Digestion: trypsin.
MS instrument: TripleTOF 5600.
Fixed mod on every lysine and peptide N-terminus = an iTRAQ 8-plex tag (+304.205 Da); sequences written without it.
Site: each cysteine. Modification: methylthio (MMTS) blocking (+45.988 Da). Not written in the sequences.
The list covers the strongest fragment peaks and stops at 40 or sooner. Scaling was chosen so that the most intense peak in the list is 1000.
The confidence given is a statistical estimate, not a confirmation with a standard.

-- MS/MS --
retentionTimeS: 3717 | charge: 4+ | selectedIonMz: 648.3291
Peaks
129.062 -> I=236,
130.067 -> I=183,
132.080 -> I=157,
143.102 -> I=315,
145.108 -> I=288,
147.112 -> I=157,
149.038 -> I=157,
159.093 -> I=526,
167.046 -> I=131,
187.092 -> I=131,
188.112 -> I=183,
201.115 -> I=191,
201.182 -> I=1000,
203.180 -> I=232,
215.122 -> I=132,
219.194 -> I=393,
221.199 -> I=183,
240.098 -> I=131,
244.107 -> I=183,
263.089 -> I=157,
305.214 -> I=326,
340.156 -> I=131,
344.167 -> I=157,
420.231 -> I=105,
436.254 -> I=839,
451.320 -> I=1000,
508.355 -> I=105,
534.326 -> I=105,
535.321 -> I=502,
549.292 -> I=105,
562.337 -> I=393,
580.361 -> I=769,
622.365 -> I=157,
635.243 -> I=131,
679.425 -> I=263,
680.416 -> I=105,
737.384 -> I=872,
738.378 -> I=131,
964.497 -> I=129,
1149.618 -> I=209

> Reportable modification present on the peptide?
No, none.

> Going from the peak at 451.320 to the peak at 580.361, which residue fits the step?
That is a gap of 129.041, so it matches glutamate (E) (residue mass 129.043).

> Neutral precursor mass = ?
2589.287 Da, i.e. (m/z − 1.00728) × 4.

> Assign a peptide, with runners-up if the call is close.
- MVSDINNAWGCLEQVEK [99%]

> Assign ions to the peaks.
- 451.32: y1
- 580.36: y2
- 679.43: y3
- 436.25: b1
- 535.32: b2
- 622.37: b3
- 737.38: b4
- 964.50: b6
- 244.11: internal-WG
- 263.09: internal-CL
- 159.09: Imm-W
- 305.21: whole tag

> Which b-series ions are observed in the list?
b1, b2, b3, b4 and b6.

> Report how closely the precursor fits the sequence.
Expected m/z 648.3285; deviation +0.9 ppm.

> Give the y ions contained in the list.
y1, y2 and y3.

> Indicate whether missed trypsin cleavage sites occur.
No.